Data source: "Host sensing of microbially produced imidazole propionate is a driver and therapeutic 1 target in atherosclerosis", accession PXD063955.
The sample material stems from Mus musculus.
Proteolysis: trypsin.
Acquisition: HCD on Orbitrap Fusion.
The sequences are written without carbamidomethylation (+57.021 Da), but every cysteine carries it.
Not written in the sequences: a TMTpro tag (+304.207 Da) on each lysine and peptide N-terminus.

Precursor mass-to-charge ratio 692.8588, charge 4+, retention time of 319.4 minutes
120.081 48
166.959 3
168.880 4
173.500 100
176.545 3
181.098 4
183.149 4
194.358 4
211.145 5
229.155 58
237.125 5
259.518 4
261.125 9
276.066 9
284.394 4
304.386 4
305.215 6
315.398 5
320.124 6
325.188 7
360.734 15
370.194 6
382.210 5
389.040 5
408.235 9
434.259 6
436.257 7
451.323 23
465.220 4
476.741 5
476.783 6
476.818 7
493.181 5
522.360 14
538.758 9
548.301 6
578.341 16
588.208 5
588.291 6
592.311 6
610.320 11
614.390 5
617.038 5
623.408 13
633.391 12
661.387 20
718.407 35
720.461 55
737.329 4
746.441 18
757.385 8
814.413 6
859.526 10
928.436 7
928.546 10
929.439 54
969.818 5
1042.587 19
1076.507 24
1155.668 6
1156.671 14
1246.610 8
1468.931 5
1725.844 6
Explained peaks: [(120.081, "imm. F"), (305.215, "cleaved tag"), (320.124, "int(FGD)"), (360.734, "y(4)^2+"), (436.257, "b(1)"), (451.323, "y(1)"), (522.360, "y(2)"), (592.311, "b(3)-H2O"), (610.320, "b(3)"), (623.408, "y(3)"), (720.461, "y(4)"), (757.385, "b(4)"), (814.413, "b(5)"), (929.439, "b(6)"), (1076.507, "b(7)"), (1246.610, "b(9)")]
Candidate: MSSFGDFVALSDICDVPTAK
ID confidence: almost certain
Modifications: only the fixed ones; Chemical formula: C110[13C]14H196N24[15N]4O38S2; Mass error: +0.1 ppm; Cleavages seen: 11 of 19; Organism: Mus musculus; Measured neutral mass: 2767.406 Da